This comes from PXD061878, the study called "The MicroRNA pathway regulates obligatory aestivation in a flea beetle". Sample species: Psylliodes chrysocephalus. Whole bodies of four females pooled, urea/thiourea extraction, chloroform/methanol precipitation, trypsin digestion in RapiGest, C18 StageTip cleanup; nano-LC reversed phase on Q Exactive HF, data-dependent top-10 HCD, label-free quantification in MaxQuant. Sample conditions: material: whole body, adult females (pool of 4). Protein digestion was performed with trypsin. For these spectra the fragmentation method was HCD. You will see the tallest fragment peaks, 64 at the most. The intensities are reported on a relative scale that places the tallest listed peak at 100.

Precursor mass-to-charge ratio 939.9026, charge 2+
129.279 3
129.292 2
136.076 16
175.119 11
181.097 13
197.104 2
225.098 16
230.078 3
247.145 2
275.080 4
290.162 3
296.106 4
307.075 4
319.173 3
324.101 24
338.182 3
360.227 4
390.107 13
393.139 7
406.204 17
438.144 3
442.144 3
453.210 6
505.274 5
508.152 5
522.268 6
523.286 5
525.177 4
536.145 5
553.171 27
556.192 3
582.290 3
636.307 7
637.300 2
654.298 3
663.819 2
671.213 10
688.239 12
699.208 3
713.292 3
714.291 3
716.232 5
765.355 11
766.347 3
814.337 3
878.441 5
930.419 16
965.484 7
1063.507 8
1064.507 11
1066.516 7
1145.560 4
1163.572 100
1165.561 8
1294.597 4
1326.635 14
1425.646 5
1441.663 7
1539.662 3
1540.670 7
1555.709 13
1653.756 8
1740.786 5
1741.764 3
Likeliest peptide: YC[+57.0215]NDYPTSIEMVSSGR
ID confidence: almost certain, 99%
Modified residues: carbamidomethylation on C2
Elemental formula: C78H119N21O29S2
Error: -0.9 ppm
Explained intensity: 64%
Bonds covered: 12 of 15
Neutral mass: 1877.791 Da
Annotated peaks:
imm Y	136.076
y1	175.119
internal-ND	230.078
internal-C[+57.0215]N	275.080
a2	296.106
y3	319.173
b2	324.101
internal-C[+57.0215]ND	390.107
internal-NDY	393.139
y4	406.204
b3	438.144
y5	505.274
a4	525.177
b4-NH3	536.145
b4	553.171
y11^2	582.290
y6	636.307
y12^2	663.819
a5	688.239
b5-NH3	699.208
b5	716.232
y7	765.355
y8	878.441
y10	1066.516
y11-H2O	1145.560
y11	1163.572
y12	1326.635
y13	1441.663
y14	1555.709